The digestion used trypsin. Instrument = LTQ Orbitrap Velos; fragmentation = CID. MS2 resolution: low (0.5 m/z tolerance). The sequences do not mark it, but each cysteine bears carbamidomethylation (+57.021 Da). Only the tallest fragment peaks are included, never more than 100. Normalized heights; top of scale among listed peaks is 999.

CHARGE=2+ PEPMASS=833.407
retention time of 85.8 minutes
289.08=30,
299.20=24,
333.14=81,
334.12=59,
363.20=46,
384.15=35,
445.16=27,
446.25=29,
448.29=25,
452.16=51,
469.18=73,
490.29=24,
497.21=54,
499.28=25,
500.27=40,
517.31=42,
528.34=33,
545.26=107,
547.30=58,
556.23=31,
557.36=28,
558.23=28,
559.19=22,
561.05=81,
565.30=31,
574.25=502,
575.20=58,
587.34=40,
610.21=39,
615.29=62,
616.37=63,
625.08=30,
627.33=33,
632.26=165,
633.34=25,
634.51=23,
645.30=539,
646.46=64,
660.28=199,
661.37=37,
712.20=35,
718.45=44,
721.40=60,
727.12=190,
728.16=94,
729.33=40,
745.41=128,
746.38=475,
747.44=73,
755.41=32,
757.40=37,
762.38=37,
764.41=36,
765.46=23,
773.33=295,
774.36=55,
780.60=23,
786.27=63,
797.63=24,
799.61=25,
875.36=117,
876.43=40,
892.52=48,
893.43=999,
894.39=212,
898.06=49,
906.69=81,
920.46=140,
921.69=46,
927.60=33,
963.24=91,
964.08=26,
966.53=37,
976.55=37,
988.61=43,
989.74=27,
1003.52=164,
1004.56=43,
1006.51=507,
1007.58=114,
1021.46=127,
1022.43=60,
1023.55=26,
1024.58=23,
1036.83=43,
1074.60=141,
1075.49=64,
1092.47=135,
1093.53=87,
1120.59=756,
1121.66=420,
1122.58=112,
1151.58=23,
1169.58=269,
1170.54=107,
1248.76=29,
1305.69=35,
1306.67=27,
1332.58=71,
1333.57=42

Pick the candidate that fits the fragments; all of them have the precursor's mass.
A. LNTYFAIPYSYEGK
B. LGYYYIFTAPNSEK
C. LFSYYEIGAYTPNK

B fits best.

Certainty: 90%
What each peak is: 363.20 = y3; 469.18 = a4; 497.21 = b4; 556.23 = y5-H2O; 574.25 = y5; 575.20 = y5 13C; 627.33 = y6-H2O; 632.26 = a5; 645.30 = y6; 646.46 = y6 13C; 660.28 = b5; 661.37 = b5 13C; 745.41 = a6; 746.38 = y7; 747.44 = y7 13C; 755.41 = b6-H2O; 773.33 = b6; 774.36 = b6 13C; 875.36 = y8-H2O; 893.43 = y8; 894.39 = y8 13C; 920.46 = b7; 1003.52 = b8-H2O; 1004.56 = b8-H2O 13C; 1006.51 = y9; 1007.58 = y9 13C; 1021.46 = b8; 1022.43 = b8 13C; 1074.60 = b9-H2O; 1075.49 = b9-H2O 13C; 1092.47 = b9; 1093.53 = b9 13C; 1151.58 = y10-H2O; 1169.58 = y10; 1170.54 = y10 13C; 1332.58 = y11; 1333.57 = y11 13C